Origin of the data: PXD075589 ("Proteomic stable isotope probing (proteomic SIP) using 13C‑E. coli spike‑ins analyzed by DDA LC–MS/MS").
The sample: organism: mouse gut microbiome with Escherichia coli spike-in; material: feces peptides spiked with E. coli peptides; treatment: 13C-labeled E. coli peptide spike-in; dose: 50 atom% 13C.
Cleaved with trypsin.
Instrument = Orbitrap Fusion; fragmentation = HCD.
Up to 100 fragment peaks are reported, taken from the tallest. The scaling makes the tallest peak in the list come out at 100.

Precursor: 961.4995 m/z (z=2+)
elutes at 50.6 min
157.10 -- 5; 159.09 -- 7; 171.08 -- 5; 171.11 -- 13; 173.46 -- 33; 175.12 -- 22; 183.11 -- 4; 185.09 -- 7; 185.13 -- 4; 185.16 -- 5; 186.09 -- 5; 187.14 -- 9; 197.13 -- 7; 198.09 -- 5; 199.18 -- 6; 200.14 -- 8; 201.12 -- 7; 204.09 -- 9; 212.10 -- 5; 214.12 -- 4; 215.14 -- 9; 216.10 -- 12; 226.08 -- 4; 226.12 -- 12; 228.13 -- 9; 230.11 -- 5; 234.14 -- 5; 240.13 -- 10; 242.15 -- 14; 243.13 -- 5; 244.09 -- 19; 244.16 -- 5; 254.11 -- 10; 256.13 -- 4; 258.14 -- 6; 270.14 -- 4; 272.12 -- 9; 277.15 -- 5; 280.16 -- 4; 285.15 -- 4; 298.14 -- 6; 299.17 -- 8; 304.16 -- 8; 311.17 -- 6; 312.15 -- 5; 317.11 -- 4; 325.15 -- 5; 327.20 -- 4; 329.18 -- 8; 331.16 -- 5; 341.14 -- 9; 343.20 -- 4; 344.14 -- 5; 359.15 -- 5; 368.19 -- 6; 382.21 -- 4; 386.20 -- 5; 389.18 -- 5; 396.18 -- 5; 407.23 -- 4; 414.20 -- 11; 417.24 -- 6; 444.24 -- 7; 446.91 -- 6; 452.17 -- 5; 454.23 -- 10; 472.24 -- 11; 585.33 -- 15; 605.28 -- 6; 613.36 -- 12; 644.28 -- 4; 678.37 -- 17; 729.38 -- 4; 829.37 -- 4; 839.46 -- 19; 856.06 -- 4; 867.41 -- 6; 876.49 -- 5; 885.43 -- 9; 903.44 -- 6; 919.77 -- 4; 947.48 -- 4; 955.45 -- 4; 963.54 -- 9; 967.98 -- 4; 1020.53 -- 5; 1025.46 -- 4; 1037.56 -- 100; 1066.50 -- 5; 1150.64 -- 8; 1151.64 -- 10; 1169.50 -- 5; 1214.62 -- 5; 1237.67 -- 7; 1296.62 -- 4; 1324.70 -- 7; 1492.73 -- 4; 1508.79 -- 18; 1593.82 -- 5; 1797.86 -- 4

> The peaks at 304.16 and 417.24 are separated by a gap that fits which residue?
The gap comes to 113.08. The residue that fits is leucine or isoleucine (L/I), residue mass 113.08.

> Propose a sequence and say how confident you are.
GIAGDPSSSLPTPEPVLER 0.99

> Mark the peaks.
- y9, 1037.56
- y1, 175.12
- internal AGD, 244.09
- y7, 839.46
- y14, 1508.79
- b3, 242.15
- b2, 171.11
- y5, 613.36
- internal PSSSL, 472.24
- b5, 414.20
- y10 M+1, 1151.64
- internal PSS-H2O, 254.11
- internal PSS, 272.12
- internal AGDP, 341.14
- b10, 885.43
- b4, 299.17
- y2, 304.16
- y10, 1150.64
- y12, 1324.70
- y11, 1237.67
- y3, 417.24
- b10-H2O, 867.41
- b5-H2O, 396.18
- a5, 386.20
- internal PSSS, 359.15
- y9-NH3, 1020.53

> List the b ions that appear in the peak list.
b2, b3, b4, b5 and b10.